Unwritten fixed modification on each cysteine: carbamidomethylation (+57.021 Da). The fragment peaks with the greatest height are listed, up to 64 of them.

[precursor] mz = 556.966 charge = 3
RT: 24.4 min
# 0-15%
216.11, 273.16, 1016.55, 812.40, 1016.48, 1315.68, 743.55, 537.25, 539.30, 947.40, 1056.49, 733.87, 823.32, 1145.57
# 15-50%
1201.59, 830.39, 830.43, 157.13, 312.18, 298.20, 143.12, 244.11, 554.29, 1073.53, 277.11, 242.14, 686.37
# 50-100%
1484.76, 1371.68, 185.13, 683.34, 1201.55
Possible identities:
* AILGIGAGWFELEHR: 99%
Molecular formula: C78H117N21O20
Backbone bonds with an ion: 9 of 14
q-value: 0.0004
Observed mass: 1667.876 Da
Fragment ions:
y2: 312.18
y4: 554.29
y5: 683.34
y6: 830.43
y7: 1016.48
y8: 1073.53
y8²⁺: 537.25
y10: 1201.59
y12: 1371.68
y13: 1484.76
b2: 185.13
y6-H2O: 812.40
y8-NH3: 1056.49
a2: 157.13
int GW: 244.11

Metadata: Protease for the digest: trypsin. Instrument: TripleTOF 5600.